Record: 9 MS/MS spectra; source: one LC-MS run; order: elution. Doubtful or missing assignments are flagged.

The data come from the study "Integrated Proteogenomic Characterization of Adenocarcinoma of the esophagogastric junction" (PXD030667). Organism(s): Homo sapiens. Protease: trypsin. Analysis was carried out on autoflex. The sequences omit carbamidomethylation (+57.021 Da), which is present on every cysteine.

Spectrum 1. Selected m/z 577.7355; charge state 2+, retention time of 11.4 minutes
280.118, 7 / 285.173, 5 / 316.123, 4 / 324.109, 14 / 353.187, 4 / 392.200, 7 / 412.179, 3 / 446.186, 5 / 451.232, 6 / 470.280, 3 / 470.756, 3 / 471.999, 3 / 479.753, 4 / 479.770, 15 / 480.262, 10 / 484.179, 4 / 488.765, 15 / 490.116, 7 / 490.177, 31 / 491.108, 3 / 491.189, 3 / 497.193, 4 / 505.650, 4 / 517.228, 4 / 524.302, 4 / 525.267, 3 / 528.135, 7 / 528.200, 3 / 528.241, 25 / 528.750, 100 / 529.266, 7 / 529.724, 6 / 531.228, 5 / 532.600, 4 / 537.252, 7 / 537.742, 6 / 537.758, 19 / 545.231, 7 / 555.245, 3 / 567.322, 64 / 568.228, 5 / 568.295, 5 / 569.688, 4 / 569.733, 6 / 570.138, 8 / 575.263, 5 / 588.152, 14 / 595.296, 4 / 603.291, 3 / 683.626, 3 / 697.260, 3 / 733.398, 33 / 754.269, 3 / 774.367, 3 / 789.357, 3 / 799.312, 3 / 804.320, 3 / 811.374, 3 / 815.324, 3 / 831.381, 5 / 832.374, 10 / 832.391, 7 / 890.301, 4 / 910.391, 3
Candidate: RS(ph)PS(ph)PPPTR
Confidence: high
Interpreted peaks:
324.109 → b_2
470.280 → y_4
490.177 → b_4-H3PO4
491.189 → y_8-NH3^2
528.750 → prec-H3PO4^2
567.322 → y_5
570.138 → b_4-H2O
588.152 → b_4
733.398 → y_7-H3PO4
831.381 → y_7

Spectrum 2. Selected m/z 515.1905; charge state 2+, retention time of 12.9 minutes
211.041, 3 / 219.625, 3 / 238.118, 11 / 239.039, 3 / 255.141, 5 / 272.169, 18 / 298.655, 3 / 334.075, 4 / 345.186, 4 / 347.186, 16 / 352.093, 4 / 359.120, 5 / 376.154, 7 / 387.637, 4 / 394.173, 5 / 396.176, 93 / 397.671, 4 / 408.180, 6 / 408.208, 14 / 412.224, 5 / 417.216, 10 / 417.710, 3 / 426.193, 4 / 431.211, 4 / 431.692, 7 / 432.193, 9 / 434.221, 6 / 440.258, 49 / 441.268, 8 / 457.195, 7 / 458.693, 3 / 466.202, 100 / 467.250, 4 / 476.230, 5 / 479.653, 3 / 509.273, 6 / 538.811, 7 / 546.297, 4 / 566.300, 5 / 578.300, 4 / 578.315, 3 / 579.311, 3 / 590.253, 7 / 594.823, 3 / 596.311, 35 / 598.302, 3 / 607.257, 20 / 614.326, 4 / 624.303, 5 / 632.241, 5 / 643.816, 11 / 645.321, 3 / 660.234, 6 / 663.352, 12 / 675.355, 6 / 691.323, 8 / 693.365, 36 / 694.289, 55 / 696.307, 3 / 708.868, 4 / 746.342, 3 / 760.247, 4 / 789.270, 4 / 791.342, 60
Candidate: S(ph)APSS(ph)PAPR
Confidence: very high
Interpreted peaks:
238.118 → b_3-H3PO4
239.039 → b_2
255.141 → y_2-NH3
272.169 → y_2
298.655 → y_6-H3PO4^2
347.186 → y_7-H3PO4^2
396.176 → y_7^2
431.692 → y_8^2
440.258 → y_4
466.202 → prec-H3PO4^2
509.273 → y_5-H3PO4
596.311 → y_6-H3PO4
607.257 → y_5
660.234 → b_7-H3PO4
693.365 → y_7-H3PO4
694.289 → y_6
791.342 → y_7

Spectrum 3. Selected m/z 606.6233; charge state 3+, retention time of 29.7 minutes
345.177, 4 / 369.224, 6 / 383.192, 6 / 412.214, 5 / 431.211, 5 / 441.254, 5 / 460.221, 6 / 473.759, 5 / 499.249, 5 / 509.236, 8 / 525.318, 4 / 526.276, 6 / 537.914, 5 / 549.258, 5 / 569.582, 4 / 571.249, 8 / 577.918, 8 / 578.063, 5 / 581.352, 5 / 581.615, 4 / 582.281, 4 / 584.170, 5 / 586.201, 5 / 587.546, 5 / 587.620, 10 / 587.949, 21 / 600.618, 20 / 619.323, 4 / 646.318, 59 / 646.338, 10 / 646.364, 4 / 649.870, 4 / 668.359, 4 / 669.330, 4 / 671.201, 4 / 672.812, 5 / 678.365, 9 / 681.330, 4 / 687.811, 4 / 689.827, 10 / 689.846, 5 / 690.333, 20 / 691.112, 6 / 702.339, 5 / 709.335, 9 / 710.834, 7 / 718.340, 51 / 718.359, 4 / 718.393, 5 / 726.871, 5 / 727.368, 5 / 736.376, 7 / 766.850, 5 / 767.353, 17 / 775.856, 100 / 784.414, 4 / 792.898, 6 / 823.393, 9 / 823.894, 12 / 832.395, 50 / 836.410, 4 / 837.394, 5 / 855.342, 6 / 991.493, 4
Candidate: GPLDGSPY(ph)AQVQRPPR
Confidence: high
Interpreted peaks:
369.224 → y_3
383.192 → b_4
509.236 → b_6-H2O
525.318 → y_4
587.620 → y_15^3
600.618 → prec-H2O^3
646.318 → y_10^2
681.330 → y_11-NH3^2
689.827 → y_11^2
709.335 → y_12-H2O^2
718.340 → y_12^2
766.850 → y_13-H2O^2
767.353 → y_13-NH3^2
775.856 → y_13^2
823.393 → y_14-H2O^2
823.894 → y_14-NH3^2
832.395 → y_14^2

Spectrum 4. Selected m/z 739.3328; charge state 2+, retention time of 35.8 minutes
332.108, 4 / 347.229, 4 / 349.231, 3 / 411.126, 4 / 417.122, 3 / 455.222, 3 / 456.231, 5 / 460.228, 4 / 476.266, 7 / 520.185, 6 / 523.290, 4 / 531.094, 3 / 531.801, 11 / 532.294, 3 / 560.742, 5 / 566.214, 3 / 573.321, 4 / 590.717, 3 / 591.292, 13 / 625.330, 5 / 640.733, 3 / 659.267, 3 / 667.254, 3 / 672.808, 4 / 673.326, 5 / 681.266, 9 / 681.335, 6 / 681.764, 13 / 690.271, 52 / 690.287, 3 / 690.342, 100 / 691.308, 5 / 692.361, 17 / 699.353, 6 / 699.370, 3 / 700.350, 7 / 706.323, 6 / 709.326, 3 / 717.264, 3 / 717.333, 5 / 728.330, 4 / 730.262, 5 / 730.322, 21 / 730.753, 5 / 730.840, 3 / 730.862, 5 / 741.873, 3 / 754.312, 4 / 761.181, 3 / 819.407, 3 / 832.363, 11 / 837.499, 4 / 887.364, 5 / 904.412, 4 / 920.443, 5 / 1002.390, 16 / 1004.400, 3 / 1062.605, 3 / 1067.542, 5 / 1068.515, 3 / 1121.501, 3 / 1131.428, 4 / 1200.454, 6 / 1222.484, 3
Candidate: S(ph)RSFTLDDESLK
Confidence: low
Also possible: SRS(ph)FTLDDESLK (very low)
Localization is not certain.
Interpreted peaks for the leading candidate:
332.108 → internal DES
347.229 → y_3
460.228 → b_4-H3PO4
476.266 → y_4
560.742 → b_10-H3PO4^2
566.214 → b_9^2
591.292 → y_5
659.267 → b_5
690.342 → prec-H3PO4^2
706.323 → y_6
730.322 → prec-H2O^2
819.407 → y_7
887.364 → b_7
904.412 → b_8-H3PO4
920.443 → y_8
1002.390 → b_8
1067.542 → y_9
1131.428 → b_9
1200.454 → b_10-H2O

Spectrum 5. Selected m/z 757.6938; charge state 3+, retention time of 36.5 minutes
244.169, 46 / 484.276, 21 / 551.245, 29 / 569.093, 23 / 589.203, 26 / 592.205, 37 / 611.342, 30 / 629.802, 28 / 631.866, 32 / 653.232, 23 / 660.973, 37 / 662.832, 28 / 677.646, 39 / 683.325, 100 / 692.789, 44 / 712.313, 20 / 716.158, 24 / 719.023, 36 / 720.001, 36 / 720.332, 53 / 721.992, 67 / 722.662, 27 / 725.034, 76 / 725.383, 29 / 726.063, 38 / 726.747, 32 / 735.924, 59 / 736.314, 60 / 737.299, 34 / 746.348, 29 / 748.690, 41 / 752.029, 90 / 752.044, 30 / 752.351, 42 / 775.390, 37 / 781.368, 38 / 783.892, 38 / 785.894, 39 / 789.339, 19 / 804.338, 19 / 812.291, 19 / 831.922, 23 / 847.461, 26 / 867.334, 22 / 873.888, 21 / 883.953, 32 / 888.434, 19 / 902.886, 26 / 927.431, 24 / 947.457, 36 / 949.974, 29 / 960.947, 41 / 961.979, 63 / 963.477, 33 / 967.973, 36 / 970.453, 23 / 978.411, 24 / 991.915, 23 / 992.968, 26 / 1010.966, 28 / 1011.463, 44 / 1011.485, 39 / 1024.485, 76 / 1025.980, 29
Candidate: LHS(ph)SSLELGPRPLEQENER
Confidence: low
Also possible: LHSS(ph)SLELGPRPLEQENER (low); LHSSS(ph)LELGPRPLEQENER (very low)
Localization is not certain.
Interpreted peaks for the leading candidate:
551.245 → b_10^2
592.205 → b_5
662.832 → y_11^2
720.001 → y_18^3
720.332 → y_18^3 13C
725.034 → prec-H3PO4^3
752.029 → prec-NH3^3
775.390 → y_13-NH3^2
783.892 → y_13^2
804.338 → y_6
831.922 → y_14-NH3^2
883.953 → y_15^2
927.431 → b_16^2
961.979 → y_17-H3PO4^2
1010.966 → y_17^2
1011.463 → y_17^2 13C

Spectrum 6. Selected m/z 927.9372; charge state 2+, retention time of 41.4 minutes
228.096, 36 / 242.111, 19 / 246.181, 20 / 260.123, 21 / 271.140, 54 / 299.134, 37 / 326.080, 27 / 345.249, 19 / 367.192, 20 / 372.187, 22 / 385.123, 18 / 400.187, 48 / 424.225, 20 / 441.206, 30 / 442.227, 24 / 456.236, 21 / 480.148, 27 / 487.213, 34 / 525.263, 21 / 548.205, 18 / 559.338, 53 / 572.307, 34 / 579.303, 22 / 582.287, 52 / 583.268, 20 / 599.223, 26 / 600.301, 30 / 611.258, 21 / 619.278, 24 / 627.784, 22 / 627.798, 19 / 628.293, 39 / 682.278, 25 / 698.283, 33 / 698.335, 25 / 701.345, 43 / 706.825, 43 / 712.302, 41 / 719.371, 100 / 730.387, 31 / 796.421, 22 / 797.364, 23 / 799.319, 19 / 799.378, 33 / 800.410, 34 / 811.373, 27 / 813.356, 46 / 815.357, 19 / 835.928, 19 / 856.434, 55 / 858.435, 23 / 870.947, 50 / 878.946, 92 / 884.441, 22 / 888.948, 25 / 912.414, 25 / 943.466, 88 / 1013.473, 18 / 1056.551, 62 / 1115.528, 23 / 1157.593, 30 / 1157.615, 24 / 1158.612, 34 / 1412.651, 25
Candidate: S(ph)ASATSLTLSHCVDVVK
Confidence: low
Also possible: SAS(ph)ATSLTLSHCVDVVK (very low); SASAT(ph)SLTLSHCVDVVK (very low)
Localization is not certain.
Interpreted peaks for the leading candidate:
228.096 → b_3-H3PO4
242.111 → internal SAT-H2O
246.181 → y_2
260.123 → internal SAT
299.134 → b_4-H3PO4
326.080 → b_3
345.249 → y_3
400.187 → b_5-H3PO4
480.148 → b_5-H2O
487.213 → b_6-H3PO4
559.338 → y_5
579.303 → y_10^2
600.301 → b_7-H3PO4
698.283 → b_7
701.345 → b_8-H3PO4
706.825 → b_14-H3PO4^2
719.371 → y_6
799.319 → b_8
800.410 → y_15-NH3^2
835.928 → y_16-NH3^2
856.434 → y_7
878.946 → prec-H3PO4^2
912.414 → b_9
943.466 → y_8
1056.551 → y_9
1157.593 → y_10
1412.651 → b_14-H3PO4

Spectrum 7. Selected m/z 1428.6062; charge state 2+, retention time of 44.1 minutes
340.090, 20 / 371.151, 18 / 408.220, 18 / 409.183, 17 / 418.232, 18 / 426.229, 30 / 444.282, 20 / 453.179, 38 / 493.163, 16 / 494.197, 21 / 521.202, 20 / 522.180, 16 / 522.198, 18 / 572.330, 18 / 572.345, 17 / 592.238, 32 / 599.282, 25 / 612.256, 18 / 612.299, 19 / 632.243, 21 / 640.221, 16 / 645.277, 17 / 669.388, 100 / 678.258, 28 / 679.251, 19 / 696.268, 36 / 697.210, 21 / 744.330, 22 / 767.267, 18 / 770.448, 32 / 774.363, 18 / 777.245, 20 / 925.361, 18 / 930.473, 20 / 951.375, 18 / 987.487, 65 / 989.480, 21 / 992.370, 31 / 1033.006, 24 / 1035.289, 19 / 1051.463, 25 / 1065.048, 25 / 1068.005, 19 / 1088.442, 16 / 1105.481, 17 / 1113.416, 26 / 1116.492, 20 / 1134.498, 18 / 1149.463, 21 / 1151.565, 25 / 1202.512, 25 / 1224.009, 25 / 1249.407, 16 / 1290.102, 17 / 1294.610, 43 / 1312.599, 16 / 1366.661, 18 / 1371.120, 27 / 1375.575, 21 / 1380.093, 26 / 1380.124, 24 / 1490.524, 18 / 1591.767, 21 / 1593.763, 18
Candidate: T(ph)ASISSS(ph)PSEGTPTVGSYGCTPQSLPK
Confidence: very low
Also possible: TAS(ph)ISSS(ph)PSEGTPTVGSYGCTPQSLPK (very low); T(ph)ASIS(ph)SSPSEGTPTVGSYGCTPQSLPK (very low); T(ph)ASISS(ph)SPSEGTPTVGSYGCTPQSLPK (very low)
Localization is not certain.
Interpreted peaks for the leading candidate:
340.090 → b_3
444.282 → y_4
453.179 → b_4
522.198 → b_5-H2O
572.345 → y_5
669.388 → y_6
696.268 → b_7-H3PO4
770.448 → y_7
930.473 → y_8
987.487 → y_9
1202.512 → y_23^2
1294.610 → y_12
1591.767 → y_15

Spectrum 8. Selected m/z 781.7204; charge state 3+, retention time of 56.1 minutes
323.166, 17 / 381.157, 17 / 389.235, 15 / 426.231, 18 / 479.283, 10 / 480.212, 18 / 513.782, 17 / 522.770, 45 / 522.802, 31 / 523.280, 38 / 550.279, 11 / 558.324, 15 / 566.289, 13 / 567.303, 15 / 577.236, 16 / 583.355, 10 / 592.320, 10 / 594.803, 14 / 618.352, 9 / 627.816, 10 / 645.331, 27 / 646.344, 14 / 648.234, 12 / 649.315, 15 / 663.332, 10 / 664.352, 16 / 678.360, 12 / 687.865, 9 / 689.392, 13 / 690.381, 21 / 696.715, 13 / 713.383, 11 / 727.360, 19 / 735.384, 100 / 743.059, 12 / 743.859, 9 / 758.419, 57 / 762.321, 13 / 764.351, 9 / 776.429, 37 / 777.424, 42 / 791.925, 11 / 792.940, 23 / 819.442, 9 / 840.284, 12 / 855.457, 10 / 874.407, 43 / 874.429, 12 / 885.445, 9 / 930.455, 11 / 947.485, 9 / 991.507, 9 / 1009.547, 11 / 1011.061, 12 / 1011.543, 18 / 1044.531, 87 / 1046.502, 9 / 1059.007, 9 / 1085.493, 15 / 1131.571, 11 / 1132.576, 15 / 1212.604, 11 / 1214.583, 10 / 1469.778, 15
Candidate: ASS(ph)PPQILPQLSPEQLGMIEK
Confidence: moderate
Also possible: AS(ph)SPPQILPQLSPEQLGMIEK (very low)
Localization is not certain.
Interpreted peaks for the leading candidate:
389.235 → y_3
426.231 → internal PQLS
522.770 → y_9^2
566.289 → y_10^2
648.234 → b_6
690.381 → y_6
735.384 → y_13^2
776.429 → b_8-H3PO4
791.925 → y_14^2
874.407 → b_8
930.455 → y_8-NH3
947.485 → y_8
1009.547 → y_18^2
1044.531 → y_9
1131.571 → y_10
1132.576 → y_10 13C
1212.604 → b_11
1469.778 → y_13

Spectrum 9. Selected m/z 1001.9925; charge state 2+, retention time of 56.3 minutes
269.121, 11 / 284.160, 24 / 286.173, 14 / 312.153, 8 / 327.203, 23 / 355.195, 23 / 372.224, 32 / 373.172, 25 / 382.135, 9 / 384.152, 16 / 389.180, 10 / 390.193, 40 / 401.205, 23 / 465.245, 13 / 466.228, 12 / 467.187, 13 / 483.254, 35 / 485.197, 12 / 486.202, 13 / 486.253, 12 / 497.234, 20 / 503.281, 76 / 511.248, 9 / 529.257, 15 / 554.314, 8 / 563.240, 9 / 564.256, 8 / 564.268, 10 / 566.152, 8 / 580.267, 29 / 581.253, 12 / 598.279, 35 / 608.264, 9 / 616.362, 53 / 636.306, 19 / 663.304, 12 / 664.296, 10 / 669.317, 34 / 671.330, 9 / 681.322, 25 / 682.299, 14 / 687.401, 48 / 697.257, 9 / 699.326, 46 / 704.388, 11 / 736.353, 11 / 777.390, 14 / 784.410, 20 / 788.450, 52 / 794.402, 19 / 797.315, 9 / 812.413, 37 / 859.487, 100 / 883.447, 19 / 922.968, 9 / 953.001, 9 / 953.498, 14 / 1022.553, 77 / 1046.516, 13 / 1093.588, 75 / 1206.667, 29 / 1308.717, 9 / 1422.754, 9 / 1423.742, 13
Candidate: T(ph)ISAQDTLAYATALLNEK
Confidence: moderate
Also possible: TIS(ph)AQDTLAYATALLNEK (very low)
Localization is not certain.
Interpreted peaks for the leading candidate:
284.160 → b_3-H3PO4
286.173 → internal TLA
355.195 → b_4-H3PO4
373.172 → y_3-NH3
382.135 → b_3
390.193 → y_3
401.205 → internal DTLA
483.254 → b_5-H3PO4
486.253 → y_4-NH3
503.281 → y_4
598.279 → b_6-H3PO4
616.362 → y_5
687.401 → y_6
699.326 → b_7-H3PO4
788.450 → y_7
797.315 → b_7
812.413 → b_8-H3PO4
859.487 → y_8
883.447 → b_9-H3PO4
953.001 → prec-H3PO4^2
953.498 → prec-H3PO4^2 13C
1022.553 → y_9
1046.516 → b_10-H3PO4
1093.588 → y_10
1206.667 → y_11
1422.754 → y_13